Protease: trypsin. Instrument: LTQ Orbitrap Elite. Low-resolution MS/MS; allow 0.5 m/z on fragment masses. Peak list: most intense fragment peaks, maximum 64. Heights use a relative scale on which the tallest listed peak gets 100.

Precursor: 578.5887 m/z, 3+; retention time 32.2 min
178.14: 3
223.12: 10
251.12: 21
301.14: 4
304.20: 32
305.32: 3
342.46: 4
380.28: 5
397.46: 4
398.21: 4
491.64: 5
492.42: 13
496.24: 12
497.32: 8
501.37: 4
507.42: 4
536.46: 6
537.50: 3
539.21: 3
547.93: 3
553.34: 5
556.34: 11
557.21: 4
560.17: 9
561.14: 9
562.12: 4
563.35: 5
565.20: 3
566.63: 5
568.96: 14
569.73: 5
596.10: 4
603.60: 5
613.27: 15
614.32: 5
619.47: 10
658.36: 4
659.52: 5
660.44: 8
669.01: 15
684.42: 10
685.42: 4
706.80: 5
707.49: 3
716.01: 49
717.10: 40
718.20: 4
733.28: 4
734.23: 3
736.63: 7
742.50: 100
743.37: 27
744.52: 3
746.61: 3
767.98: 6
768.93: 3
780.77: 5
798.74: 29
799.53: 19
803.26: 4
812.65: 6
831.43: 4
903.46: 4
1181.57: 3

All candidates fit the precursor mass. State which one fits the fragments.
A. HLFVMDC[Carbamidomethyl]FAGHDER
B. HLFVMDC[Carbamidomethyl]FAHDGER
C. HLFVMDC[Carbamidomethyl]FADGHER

Choice A, HLFVMDC[Carbamidomethyl]FAGHDER. In terms of matched b and y ions, the counts are 21 for A, 19 for B and 19 for C.

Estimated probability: 99%
Ions assigned:
223.12,a2+
251.12,b2+
304.20,y2+
380.28,b3-H2O+
398.21,b3+
496.24,y8++
539.21,y4-NH3+
556.34,y4+
557.21,y4+ isotope
613.27,y5+
614.32,y5+ isotope
619.47,y10++
658.36,b11++
669.01,y11++
684.42,y6+
685.42,y6+ isotope
716.01,b12++
742.50,y12++
798.74,y13++
831.43,y7+
903.46,b7+